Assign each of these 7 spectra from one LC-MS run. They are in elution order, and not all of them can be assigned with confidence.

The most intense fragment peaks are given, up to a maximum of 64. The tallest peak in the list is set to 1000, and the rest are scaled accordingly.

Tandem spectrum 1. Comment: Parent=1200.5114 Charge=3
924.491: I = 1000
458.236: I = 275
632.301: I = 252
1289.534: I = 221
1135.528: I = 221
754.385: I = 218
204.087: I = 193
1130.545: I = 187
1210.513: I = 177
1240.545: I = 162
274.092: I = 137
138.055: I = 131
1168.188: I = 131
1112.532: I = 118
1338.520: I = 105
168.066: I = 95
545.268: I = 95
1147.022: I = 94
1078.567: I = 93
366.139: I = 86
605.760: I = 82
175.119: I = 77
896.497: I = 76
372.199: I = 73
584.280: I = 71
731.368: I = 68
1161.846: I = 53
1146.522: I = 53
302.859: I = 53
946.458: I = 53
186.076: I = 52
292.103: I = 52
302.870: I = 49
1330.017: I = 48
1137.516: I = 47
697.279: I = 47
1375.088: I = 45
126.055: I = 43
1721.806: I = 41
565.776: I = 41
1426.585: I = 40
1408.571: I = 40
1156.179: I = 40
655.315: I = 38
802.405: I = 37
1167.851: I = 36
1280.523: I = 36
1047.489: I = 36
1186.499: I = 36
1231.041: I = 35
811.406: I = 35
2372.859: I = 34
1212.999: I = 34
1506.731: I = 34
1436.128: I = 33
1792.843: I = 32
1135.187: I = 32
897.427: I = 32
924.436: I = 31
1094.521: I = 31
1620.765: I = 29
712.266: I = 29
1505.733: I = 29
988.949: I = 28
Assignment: SAGRPDAVGLPGPGGSEDTAS(ph)DVSEPS(ph)GSAVSSPGER
Certainty: 65%
Also possible: SAGRPDAVGLPGPGGSEDTASDVS(ph)EPS(ph)GSAVSSPGER, 20%; SAGRPDAVGLPGPGGSEDTAS(ph)DVS(ph)EPSGSAVSSPGER, 5%
Localization is not certain.
Identified fragments (best match):
924.491: I = 1000 b10
458.236: I = 275 y4
632.301: I = 252 y6
1289.534: I = 221 y27-H3PO4²⁺
1135.528: I = 221 unassigned
754.385: I = 218 b8
204.087: I = 193 unassigned
1130.545: I = 187 unassigned
1210.513: I = 177 y12
1240.545: I = 162 unassigned
274.092: I = 137 unassigned
138.055: I = 131 unassigned
1168.188: I = 131 p-H3PO4³⁺ 13C
1112.532: I = 118 y12-H3PO4
1338.520: I = 105 y27²⁺
168.066: I = 95 unassigned
545.268: I = 95 y5
1147.022: I = 94 b25-H3PO4²⁺ 13C
1078.567: I = 93 b12
366.139: I = 86 unassigned
605.760: I = 82 y12²⁺
175.119: I = 77 y1
896.497: I = 76 a10
372.199: I = 73 b4
584.280: I = 71 b6
731.368: I = 68 y7
1161.846: I = 53 unassigned
1146.522: I = 53 b25-H3PO4²⁺
302.859: I = 53 unassigned
946.458: I = 53 y10
186.076: I = 52 unassigned
292.103: I = 52 unassigned
302.870: I = 49 unassigned
1330.017: I = 48 y27-NH3²⁺
1137.516: I = 47 unassigned
697.279: I = 47 unassigned
1375.088: I = 45 unassigned
126.055: I = 43 unassigned
1721.806: I = 41 b19
565.776: I = 41 unassigned
1426.585: I = 40 y14
1408.571: I = 40 y14-H2O
1156.179: I = 40 unassigned
655.315: I = 38 b7
802.405: I = 37 y8
1167.851: I = 36 p-H3PO4³⁺
1280.523: I = 36 unassigned
1047.489: I = 36 unassigned
1186.499: I = 36 b25-H2O²⁺
1231.041: I = 35 unassigned
811.406: I = 35 b9
2372.859: I = 34 unassigned
1212.999: I = 34 unassigned
1506.731: I = 34 b17 13C
1436.128: I = 33 unassigned
1792.843: I = 32 b20
1135.187: I = 32 unassigned
897.427: I = 32 unassigned
924.436: I = 31 unassigned
1094.521: I = 31 unassigned
1620.765: I = 29 b18
712.266: I = 29 unassigned
1505.733: I = 29 b17
988.949: I = 28 b22-H3PO4²⁺

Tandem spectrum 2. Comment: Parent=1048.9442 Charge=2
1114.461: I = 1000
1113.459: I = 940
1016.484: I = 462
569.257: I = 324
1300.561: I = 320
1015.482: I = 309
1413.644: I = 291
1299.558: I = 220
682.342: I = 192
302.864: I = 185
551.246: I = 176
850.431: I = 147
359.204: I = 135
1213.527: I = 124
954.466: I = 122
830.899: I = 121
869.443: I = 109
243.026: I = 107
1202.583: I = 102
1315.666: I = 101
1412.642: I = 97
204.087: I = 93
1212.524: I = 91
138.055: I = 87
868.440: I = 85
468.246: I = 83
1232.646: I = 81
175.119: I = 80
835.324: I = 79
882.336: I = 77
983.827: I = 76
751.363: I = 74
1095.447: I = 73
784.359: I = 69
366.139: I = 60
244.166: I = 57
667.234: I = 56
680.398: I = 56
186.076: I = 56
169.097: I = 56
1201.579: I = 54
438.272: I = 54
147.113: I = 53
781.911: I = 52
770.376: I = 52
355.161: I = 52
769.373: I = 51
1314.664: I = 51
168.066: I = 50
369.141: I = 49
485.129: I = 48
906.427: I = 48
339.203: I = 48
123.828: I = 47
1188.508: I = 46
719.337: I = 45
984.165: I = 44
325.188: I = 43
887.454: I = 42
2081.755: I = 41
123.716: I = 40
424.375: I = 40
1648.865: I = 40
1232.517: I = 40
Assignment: T(ph)SSESIISVPASSTSGS(ph)PSR
Certainty: 20%
Also possible: TS(ph)SESIISVPASSTSGS(ph)PSR, 20%; TSS(ph)ESIISVPASSTSGS(ph)PSR, 10%; something else, 50%
Localization is not certain.
Identified fragments (best match):
1114.461: I = 1000 y11 13C
1113.459: I = 940 y11
1016.484: I = 462 unassigned
569.257: I = 324 unassigned
1300.561: I = 320 y13 13C
1015.482: I = 309 y11-H3PO4
1413.644: I = 291 unassigned
1299.558: I = 220 y13
682.342: I = 192 unassigned
302.864: I = 185 unassigned
551.246: I = 176 unassigned
850.431: I = 147 unassigned
359.204: I = 135 y3
1213.527: I = 124 y12 13C
954.466: I = 122 unassigned
830.899: I = 121 unassigned
869.443: I = 109 unassigned
243.026: I = 107 unassigned
1202.583: I = 102 unassigned
1315.666: I = 101 unassigned
1412.642: I = 97 y14
204.087: I = 93 unassigned
1212.524: I = 91 y12
138.055: I = 87 unassigned
868.440: I = 85 unassigned
468.246: I = 83 unassigned
1232.646: I = 81 unassigned
175.119: I = 80 y1
835.324: I = 79 unassigned
882.336: I = 77 unassigned
983.827: I = 76 unassigned
751.363: I = 74 unassigned
1095.447: I = 73 y11-H2O
784.359: I = 69 unassigned
366.139: I = 60 unassigned
244.166: I = 57 unassigned
667.234: I = 56 b6-H2O
680.398: I = 56 unassigned
186.076: I = 56 unassigned
169.097: I = 56 unassigned
1201.579: I = 54 y13-H3PO4
438.272: I = 54 unassigned
147.113: I = 53 unassigned
781.911: I = 52 unassigned
770.376: I = 52 unassigned
355.161: I = 52 unassigned
769.373: I = 51 unassigned
1314.664: I = 51 y14-H3PO4
168.066: I = 50 unassigned
369.141: I = 49 unassigned
485.129: I = 48 b4
906.427: I = 48 unassigned
339.203: I = 48 unassigned
123.828: I = 47 unassigned
1188.508: I = 46 unassigned
719.337: I = 45 unassigned
984.165: I = 44 unassigned
325.188: I = 43 unassigned
887.454: I = 42 unassigned
2081.755: I = 41 unassigned
123.716: I = 40 unassigned
424.375: I = 40 unassigned
1648.865: I = 40 unassigned
1232.517: I = 40 unassigned

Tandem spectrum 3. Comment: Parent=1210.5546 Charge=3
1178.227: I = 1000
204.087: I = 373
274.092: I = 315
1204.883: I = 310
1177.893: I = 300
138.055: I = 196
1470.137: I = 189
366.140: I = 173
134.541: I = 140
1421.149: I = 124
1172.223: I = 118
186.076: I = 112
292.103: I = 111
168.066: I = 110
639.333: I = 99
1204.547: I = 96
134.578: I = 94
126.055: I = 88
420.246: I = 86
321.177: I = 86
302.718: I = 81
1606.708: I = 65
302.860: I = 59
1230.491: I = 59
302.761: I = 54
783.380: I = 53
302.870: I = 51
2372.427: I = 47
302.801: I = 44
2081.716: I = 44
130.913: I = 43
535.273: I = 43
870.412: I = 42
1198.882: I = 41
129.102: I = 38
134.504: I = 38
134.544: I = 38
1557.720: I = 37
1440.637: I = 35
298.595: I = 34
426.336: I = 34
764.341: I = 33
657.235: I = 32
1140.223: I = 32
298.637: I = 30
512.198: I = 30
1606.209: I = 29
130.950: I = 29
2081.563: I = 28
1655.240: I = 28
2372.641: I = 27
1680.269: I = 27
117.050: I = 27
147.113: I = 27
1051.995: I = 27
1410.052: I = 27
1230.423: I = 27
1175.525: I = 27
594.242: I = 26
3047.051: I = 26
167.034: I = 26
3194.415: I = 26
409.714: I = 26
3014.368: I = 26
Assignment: DRWPEVSPEDTQSLSLSEES(ph)PSKETSLDVSSK
Certainty: 65%
Also possible: DRWPEVSPEDTQSLSLS(ph)EESPSKETSLDVSSK, 10%; DRWPEVSPEDTQSLS(ph)LSEESPSKETSLDVSSK, 10%; something else, 15%
Localization is not certain.
Identified fragments (best match):
1178.227: I = 1000 p-H3PO4³⁺ 13C
204.087: I = 373 unassigned
274.092: I = 315 unassigned
1204.883: I = 310 p-NH3³⁺
1177.893: I = 300 p-H3PO4³⁺
138.055: I = 196 unassigned
1470.137: I = 189 unassigned
366.140: I = 173 unassigned
134.541: I = 140 unassigned
1421.149: I = 124 unassigned
1172.223: I = 118 unassigned
186.076: I = 112 unassigned
292.103: I = 111 unassigned
168.066: I = 110 unassigned
639.333: I = 99 y12²⁺
1204.547: I = 96 p-H2O³⁺
134.578: I = 94 unassigned
126.055: I = 88 unassigned
420.246: I = 86 y4
321.177: I = 86 y3
302.718: I = 81 unassigned
1606.708: I = 65 unassigned
302.860: I = 59 unassigned
1230.491: I = 59 unassigned
302.761: I = 54 unassigned
783.380: I = 53 b6
302.870: I = 51 unassigned
2372.427: I = 47 unassigned
302.801: I = 44 unassigned
2081.716: I = 44 unassigned
130.913: I = 43 unassigned
535.273: I = 43 y5
870.412: I = 42 b7
1198.882: I = 41 unassigned
129.102: I = 38 y1-H2O
134.504: I = 38 unassigned
134.544: I = 38 unassigned
1557.720: I = 37 unassigned
1440.637: I = 35 b12
298.595: I = 34 unassigned
426.336: I = 34 unassigned
764.341: I = 33 b13²⁺
657.235: I = 32 unassigned
1140.223: I = 32 unassigned
298.637: I = 30 unassigned
512.198: I = 30 unassigned
1606.209: I = 29 unassigned
130.950: I = 29 unassigned
2081.563: I = 28 unassigned
1655.240: I = 28 b29²⁺
2372.641: I = 27 unassigned
1680.269: I = 27 unassigned
117.050: I = 27 unassigned
147.113: I = 27 y1
1051.995: I = 27 y19²⁺
1410.052: I = 27 unassigned
1230.423: I = 27 unassigned
1175.525: I = 27 unassigned
594.242: I = 26 unassigned
3047.051: I = 26 unassigned
167.034: I = 26 unassigned
3194.415: I = 26 unassigned
409.714: I = 26 y8-H2O²⁺
3014.368: I = 26 unassigned

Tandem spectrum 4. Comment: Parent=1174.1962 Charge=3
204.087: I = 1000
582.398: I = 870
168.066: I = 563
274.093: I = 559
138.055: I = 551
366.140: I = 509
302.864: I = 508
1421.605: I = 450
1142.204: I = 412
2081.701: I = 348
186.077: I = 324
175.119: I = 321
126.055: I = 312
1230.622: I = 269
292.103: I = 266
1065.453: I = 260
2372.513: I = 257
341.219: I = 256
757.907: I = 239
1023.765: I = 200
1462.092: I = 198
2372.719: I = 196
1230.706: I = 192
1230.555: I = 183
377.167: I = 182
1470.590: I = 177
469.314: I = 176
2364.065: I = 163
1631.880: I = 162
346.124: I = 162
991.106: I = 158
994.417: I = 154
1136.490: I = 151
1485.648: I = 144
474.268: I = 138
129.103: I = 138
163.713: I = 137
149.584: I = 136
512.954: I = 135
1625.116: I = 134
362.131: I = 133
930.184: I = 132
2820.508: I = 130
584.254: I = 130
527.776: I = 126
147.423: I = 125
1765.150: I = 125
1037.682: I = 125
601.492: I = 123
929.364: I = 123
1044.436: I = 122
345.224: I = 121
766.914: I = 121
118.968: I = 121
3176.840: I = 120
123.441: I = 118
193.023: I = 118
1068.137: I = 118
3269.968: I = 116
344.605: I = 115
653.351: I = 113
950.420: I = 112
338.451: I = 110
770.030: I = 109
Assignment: KLGGLLPPGGEGGPEATVVS(ph)DEDEAAEM(ox)EDEAVR
Certainty: 70%
Also possible: KLGGLLPPGGEGGPEAT(ph)VVSDEDEAAEM(ox)EDEAVR, 15%
Localization is not certain.
Identified fragments (best match):
204.087: I = 1000 unassigned
582.398: I = 870 b6
168.066: I = 563 unassigned
274.093: I = 559 unassigned
138.055: I = 551 unassigned
366.140: I = 509 unassigned
302.864: I = 508 unassigned
1421.605: I = 450 unassigned
1142.204: I = 412 unassigned
2081.701: I = 348 unassigned
186.077: I = 324 unassigned
175.119: I = 321 y1
126.055: I = 312 unassigned
1230.622: I = 269 unassigned
292.103: I = 266 unassigned
1065.453: I = 260 y9
2372.513: I = 257 unassigned
341.219: I = 256 unassigned
757.907: I = 239 unassigned
1023.765: I = 200 unassigned
1462.092: I = 198 unassigned
2372.719: I = 196 unassigned
1230.706: I = 192 unassigned
1230.555: I = 183 unassigned
377.167: I = 182 unassigned
1470.590: I = 177 unassigned
469.314: I = 176 b5
2364.065: I = 163 unassigned
1631.880: I = 162 unassigned
346.124: I = 162 unassigned
991.106: I = 158 unassigned
994.417: I = 154 y8
1136.490: I = 151 y10
1485.648: I = 144 unassigned
474.268: I = 138 y4
129.103: I = 138 unassigned
163.713: I = 137 unassigned
149.584: I = 136 unassigned
512.954: I = 135 unassigned
1625.116: I = 134 unassigned
362.131: I = 133 unassigned
930.184: I = 132 unassigned
2820.508: I = 130 unassigned
584.254: I = 130 unassigned
527.776: I = 126 unassigned
147.423: I = 125 unassigned
1765.150: I = 125 unassigned
1037.682: I = 125 unassigned
601.492: I = 123 unassigned
929.364: I = 123 unassigned
1044.436: I = 122 unassigned
345.224: I = 121 y3
766.914: I = 121 unassigned
118.968: I = 121 unassigned
3176.840: I = 120 unassigned
123.441: I = 118 unassigned
193.023: I = 118 unassigned
1068.137: I = 118 unassigned
3269.968: I = 116 unassigned
344.605: I = 115 unassigned
653.351: I = 113 unassigned
950.420: I = 112 unassigned
338.451: I = 110 unassigned
770.030: I = 109 unassigned

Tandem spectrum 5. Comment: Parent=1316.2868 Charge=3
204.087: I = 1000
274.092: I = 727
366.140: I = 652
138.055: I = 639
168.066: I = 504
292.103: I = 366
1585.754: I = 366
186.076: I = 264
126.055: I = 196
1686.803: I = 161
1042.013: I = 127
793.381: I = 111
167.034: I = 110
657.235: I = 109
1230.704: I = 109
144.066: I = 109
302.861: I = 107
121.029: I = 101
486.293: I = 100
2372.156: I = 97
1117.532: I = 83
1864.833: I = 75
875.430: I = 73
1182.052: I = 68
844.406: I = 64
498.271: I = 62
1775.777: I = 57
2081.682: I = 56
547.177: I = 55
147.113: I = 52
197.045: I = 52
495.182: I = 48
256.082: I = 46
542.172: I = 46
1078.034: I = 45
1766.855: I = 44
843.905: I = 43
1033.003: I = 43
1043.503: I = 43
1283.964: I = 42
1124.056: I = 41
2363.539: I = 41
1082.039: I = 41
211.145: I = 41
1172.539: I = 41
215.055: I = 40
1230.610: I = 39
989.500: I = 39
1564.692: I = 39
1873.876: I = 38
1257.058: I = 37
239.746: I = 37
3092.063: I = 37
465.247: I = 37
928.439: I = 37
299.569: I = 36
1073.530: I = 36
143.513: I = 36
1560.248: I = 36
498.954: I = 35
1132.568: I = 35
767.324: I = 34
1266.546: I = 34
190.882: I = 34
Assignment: SAGQENLETLKS(ph)PETQAPLWTPEEINQGAM(ox)NPLEK
Certainty: 80%
Also possible: S(ph)AGQENLETLKSPETQAPLWTPEEINQGAM(ox)NPLEK, 10%
Localization is not certain.
Identified fragments (best match):
204.087: I = 1000 unassigned
274.092: I = 727 unassigned
366.140: I = 652 unassigned
138.055: I = 639 unassigned
168.066: I = 504 unassigned
292.103: I = 366 unassigned
1585.754: I = 366 y14
186.076: I = 264 unassigned
126.055: I = 196 unassigned
1686.803: I = 161 y15
1042.013: I = 127 y18²⁺
793.381: I = 111 y14²⁺
167.034: I = 110 unassigned
657.235: I = 109 unassigned
1230.704: I = 109 unassigned
144.066: I = 109 unassigned
302.861: I = 107 unassigned
121.029: I = 101 unassigned
486.293: I = 100 y4
2372.156: I = 97 unassigned
1117.532: I = 83 y10
1864.833: I = 75 b17
875.430: I = 73 y8
1182.052: I = 68 unassigned
844.406: I = 64 y15²⁺ 13C
498.271: I = 62 internal-PLWT
1775.777: I = 57 b16-H2O
2081.682: I = 56 unassigned
547.177: I = 55 unassigned
147.113: I = 52 y1
197.045: I = 52 unassigned
495.182: I = 48 unassigned
256.082: I = 46 unassigned
542.172: I = 46 unassigned
1078.034: I = 45 unassigned
1766.855: I = 44 b17-H3PO4
843.905: I = 43 y15²⁺
1033.003: I = 43 y18-H2O²⁺
1043.503: I = 43 b10
1283.964: I = 42 unassigned
1124.056: I = 41 unassigned
2363.539: I = 41 unassigned
1082.039: I = 41 b20-H3PO4²⁺
211.145: I = 41 unassigned
1172.539: I = 41 b21-H2O²⁺
215.055: I = 40 unassigned
1230.610: I = 39 y11
989.500: I = 39 unassigned
1564.692: I = 39 b14
1873.876: I = 38 unassigned
1257.058: I = 37 unassigned
239.746: I = 37 unassigned
3092.063: I = 37 unassigned
465.247: I = 37 unassigned
928.439: I = 37 y16-NH3²⁺
299.569: I = 36 unassigned
1073.530: I = 36 unassigned
143.513: I = 36 unassigned
1560.248: I = 36 unassigned
498.954: I = 35 unassigned
1132.568: I = 35 b21-H3PO4²⁺
767.324: I = 34 unassigned
1266.546: I = 34 unassigned
190.882: I = 34 unassigned

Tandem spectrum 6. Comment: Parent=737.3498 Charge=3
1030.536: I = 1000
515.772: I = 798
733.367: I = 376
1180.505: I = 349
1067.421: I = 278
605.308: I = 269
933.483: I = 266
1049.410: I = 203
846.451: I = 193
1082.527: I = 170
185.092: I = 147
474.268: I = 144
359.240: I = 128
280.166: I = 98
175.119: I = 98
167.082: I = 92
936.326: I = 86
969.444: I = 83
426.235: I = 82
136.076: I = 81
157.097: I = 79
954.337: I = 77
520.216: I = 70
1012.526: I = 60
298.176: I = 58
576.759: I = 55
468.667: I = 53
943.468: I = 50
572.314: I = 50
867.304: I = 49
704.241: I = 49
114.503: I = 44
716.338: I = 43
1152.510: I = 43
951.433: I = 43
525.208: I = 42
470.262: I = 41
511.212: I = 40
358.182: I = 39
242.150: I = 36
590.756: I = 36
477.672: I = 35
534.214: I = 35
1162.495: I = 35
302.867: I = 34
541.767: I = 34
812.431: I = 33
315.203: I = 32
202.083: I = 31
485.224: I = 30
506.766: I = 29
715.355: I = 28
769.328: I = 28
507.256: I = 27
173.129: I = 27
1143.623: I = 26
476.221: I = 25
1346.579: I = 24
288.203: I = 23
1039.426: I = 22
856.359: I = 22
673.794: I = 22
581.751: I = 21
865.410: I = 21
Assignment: SNS(ph)PTHYSLLPSLQMDALR
Certainty: 90%
Also possible: SNSPT(ph)HYSLLPSLQMDALR, 10%
Localization is not certain.
Modified residues: phosphorylation on S3 | Intensity explained: 92% | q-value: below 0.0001
Identified fragments (best match):
1030.536: I = 1000 y9
515.772: I = 798 y9²⁺
733.367: I = 376 y6
1180.505: I = 349 b10
1067.421: I = 278 b9
605.308: I = 269 y5
933.483: I = 266 y8
1049.410: I = 203 b9-H2O
846.451: I = 193 y7
1082.527: I = 170 b10-H3PO4
185.092: I = 147 internal-PS
474.268: I = 144 y4
359.240: I = 128 y3
280.166: I = 98 internal-LPS-H2O
175.119: I = 98 y1
167.082: I = 92 internal-PS-H2O
936.326: I = 86 b8-H2O
969.444: I = 83 b9-H3PO4
426.235: I = 82 internal-PSLQ
136.076: I = 81 imm Y
157.097: I = 79 internal-PS-CO
954.337: I = 77 b8
520.216: I = 70 unassigned
1012.526: I = 60 y9-H2O
298.176: I = 58 internal-LPS
576.759: I = 55 unassigned
468.667: I = 53 b8-H2O²⁺
943.468: I = 50 unassigned
572.314: I = 50 y10²⁺
867.304: I = 49 b7
704.241: I = 49 b6
114.503: I = 44 unassigned
716.338: I = 43 y6-NH3
1152.510: I = 43 a10
951.433: I = 43 unassigned
525.208: I = 42 b9-H2O²⁺
470.262: I = 41 unassigned
511.212: I = 40 unassigned
358.182: I = 39 y6-H2O²⁺
242.150: I = 36 internal-LQ
590.756: I = 36 b10²⁺
477.672: I = 35 b8²⁺
534.214: I = 35 b9²⁺
1162.495: I = 35 b10-H2O
302.867: I = 34 unassigned
541.767: I = 34 b10-H3PO4²⁺
812.431: I = 33 unassigned
315.203: I = 32 unassigned
202.083: I = 31 b2
485.224: I = 30 b9-H3PO4²⁺
506.766: I = 29 y9-H2O²⁺
715.355: I = 28 y6-H2O
769.328: I = 28 b7-H3PO4
507.256: I = 27 y9-NH3²⁺
173.129: I = 27 unassigned
1143.623: I = 26 y10
476.221: I = 25 unassigned
1346.579: I = 24 b12-H2O
288.203: I = 23 y2
1039.426: I = 22 a9
856.359: I = 22 b8-H3PO4
673.794: I = 22 b12-H2O²⁺
581.751: I = 21 b10-H2O²⁺
865.410: I = 21 unassigned

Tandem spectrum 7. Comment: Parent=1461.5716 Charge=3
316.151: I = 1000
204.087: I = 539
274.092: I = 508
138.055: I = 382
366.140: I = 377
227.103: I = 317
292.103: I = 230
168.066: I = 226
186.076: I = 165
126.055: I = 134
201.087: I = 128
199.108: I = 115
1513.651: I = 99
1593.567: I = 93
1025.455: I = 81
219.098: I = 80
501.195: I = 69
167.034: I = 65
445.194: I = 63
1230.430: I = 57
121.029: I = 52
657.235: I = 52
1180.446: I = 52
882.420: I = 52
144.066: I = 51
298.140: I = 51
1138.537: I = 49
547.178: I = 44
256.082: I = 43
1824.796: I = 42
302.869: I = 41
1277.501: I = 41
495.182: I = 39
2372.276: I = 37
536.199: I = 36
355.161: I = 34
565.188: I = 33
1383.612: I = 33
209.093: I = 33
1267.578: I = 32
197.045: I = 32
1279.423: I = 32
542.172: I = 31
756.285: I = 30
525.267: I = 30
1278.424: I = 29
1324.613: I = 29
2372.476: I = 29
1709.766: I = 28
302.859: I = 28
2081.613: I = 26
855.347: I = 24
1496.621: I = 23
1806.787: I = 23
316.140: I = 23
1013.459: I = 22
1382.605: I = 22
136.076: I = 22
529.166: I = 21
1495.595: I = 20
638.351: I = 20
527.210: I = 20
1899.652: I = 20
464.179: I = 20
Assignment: NEEGAPQEGILEDMPVDPDNEAYEM(ox)PS(ph)EEGYQDYEPEA
Certainty: 80%
Also possible: something else, 20%
Identified fragments:
316.151: I = 1000 y3
204.087: I = 539 unassigned
274.092: I = 508 unassigned
138.055: I = 382 unassigned
366.140: I = 377 unassigned
227.103: I = 317 unassigned
292.103: I = 230 unassigned
168.066: I = 226 unassigned
186.076: I = 165 unassigned
126.055: I = 134 unassigned
201.087: I = 128 y2-H2O
199.108: I = 115 unassigned
1513.651: I = 99 b14
1593.567: I = 93 y13
1025.455: I = 81 b10
219.098: I = 80 y2
501.195: I = 69 b5
167.034: I = 65 unassigned
445.194: I = 63 y4
1230.430: I = 57 unassigned
121.029: I = 52 unassigned
657.235: I = 52 unassigned
1180.446: I = 52 unassigned
882.420: I = 52 unassigned
144.066: I = 51 unassigned
298.140: I = 51 y3-H2O
1138.537: I = 49 b11
547.178: I = 44 unassigned
256.082: I = 43 unassigned
1824.796: I = 42 b17
302.869: I = 41 unassigned
1277.501: I = 41 unassigned
495.182: I = 39 unassigned
2372.276: I = 37 unassigned
536.199: I = 36 internal-QDYE
355.161: I = 34 internal-PQE
565.188: I = 33 unassigned
1383.612: I = 33 b13 13C
209.093: I = 33 unassigned
1267.578: I = 32 b12
197.045: I = 32 unassigned
1279.423: I = 32 unassigned
542.172: I = 31 unassigned
756.285: I = 30 unassigned
525.267: I = 30 internal-PQEGI
1278.424: I = 29 unassigned
1324.613: I = 29 unassigned
2372.476: I = 29 unassigned
1709.766: I = 28 b16
302.859: I = 28 unassigned
2081.613: I = 26 unassigned
855.347: I = 24 b8
1496.621: I = 23 b14-NH3
1806.787: I = 23 b17-H2O
316.140: I = 23 unassigned
1013.459: I = 22 unassigned
1382.605: I = 22 b13
136.076: I = 22 imm Y
529.166: I = 21 unassigned
1495.595: I = 20 y13-H3PO4
638.351: I = 20 internal-PQEGIL
527.210: I = 20 internal-PDNEA
1899.652: I = 20 unassigned
464.179: I = 20 internal-GYQD

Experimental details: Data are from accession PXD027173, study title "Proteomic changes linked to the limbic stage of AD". The material is from Homo sapiens. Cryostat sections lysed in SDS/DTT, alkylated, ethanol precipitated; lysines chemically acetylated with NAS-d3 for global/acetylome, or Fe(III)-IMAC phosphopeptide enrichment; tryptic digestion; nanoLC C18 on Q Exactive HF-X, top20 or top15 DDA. Protein digestion was performed with trypsin. For these spectra the fragmentation method was HCD.